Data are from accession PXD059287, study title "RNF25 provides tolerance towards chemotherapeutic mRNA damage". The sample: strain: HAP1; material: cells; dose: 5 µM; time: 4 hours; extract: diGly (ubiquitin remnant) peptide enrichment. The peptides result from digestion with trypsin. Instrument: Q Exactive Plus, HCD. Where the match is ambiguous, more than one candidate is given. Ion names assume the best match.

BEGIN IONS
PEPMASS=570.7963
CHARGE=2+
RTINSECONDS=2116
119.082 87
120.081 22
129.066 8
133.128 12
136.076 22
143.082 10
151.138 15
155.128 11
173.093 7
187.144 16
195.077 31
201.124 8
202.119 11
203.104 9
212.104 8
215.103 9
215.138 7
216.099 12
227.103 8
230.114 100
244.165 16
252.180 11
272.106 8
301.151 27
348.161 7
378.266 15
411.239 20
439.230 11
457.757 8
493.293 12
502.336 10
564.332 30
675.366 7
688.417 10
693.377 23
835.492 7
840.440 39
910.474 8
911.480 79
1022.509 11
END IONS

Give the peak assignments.
m/z 151.138: y1
m/z 378.266: y3
m/z 493.293: y4
m/z 564.332: y5
m/z 693.377: y6
m/z 840.440: y7
m/z 911.480: y8
m/z 230.114: b2
m/z 301.151: b3
m/z 133.128: y1-H2O
m/z 675.366: y6-H2O
m/z 1022.509: y9-NH3
m/z 212.104: b2-H2O
m/z 202.119: a2
m/z 120.081: immonium F

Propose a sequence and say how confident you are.
1) TQAFEADNLK[+4.0251] (high, 99%)

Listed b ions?
b2 and b3.

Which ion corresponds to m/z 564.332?
m/z 564.332: y5, the last 5 residues (ADNLK), charge 1+.

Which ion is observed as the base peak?
The identity of the m/z 230.114 peak is b2: the first 2 residues (TQ), charge 1+.